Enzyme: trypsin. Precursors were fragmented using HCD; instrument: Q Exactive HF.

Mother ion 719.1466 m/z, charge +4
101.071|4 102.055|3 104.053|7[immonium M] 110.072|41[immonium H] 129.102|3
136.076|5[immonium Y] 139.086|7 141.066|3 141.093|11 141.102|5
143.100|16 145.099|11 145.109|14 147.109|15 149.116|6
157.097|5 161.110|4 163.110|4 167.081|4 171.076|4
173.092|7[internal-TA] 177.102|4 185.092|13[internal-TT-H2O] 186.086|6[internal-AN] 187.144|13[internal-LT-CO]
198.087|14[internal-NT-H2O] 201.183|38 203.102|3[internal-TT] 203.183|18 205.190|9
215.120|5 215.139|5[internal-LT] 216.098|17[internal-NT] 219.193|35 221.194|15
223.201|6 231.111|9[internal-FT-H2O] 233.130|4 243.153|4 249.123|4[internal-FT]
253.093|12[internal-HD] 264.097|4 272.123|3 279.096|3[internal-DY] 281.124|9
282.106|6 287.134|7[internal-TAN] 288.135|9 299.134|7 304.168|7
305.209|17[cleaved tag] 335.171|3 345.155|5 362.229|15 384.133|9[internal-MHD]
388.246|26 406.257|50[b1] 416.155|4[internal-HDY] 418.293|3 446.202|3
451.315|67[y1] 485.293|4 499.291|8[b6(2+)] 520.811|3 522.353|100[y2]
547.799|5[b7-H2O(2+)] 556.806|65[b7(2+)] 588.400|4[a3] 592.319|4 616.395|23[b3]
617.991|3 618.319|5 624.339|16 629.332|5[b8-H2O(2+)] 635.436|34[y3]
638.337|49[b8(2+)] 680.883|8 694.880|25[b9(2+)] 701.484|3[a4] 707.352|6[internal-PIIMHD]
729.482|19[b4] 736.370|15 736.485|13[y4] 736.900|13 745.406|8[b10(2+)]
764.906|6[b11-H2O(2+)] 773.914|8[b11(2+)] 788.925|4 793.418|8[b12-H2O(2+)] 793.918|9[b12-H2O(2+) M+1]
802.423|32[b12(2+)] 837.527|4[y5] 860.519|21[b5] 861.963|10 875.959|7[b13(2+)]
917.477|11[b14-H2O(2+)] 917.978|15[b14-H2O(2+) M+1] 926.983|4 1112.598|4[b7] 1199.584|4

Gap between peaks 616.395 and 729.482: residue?
The separation is 113.087, consistent with leucine or isoleucine (L/I) at residue mass 113.084.

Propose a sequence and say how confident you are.
[iTRAQ8plex]-TPIIMHDYLTGGFTANTTLAK[iTRAQ8plex]
How sure: secure, 99%

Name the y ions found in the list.
y1, y2, y3, y4 and y5.